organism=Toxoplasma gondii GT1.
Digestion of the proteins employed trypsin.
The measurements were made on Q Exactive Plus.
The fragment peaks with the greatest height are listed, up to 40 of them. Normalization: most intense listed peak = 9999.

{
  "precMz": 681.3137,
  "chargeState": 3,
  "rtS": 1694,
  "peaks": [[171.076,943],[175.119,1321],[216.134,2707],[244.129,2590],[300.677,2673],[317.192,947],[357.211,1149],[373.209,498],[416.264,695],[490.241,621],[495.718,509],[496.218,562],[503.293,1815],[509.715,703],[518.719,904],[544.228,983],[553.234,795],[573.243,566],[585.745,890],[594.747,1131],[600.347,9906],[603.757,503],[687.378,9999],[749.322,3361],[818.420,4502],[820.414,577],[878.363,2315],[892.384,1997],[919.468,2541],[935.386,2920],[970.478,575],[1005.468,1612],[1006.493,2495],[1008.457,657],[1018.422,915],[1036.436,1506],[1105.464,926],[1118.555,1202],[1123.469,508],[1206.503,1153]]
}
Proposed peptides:
#1 GRFESGDEGTSTMSPSVAAR, confident, 99%
Modifications: none; Molecular formula: C82H132N26O33S; Explained intensity: 74%; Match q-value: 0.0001; Order not shown by the fragments: G1-E4, S5-D7
Peak labels:
175.12  y1
317.19  y3
416.26  y4
503.29  y5
600.35  y6
300.68  y6^2
687.38  y7
818.42  y8
919.47  y9
1006.49  y10
490.24  b4
749.32  b7
878.36  b8
935.39  b9
1036.44  b10
518.72  b10^2
1123.47  b11
1018.42  b10-H2O
509.72  b10-H2O^2
1105.46  b11-H2O
553.23  b11-H2O^2
1206.50  b12-H2O
603.76  b12-H2O^2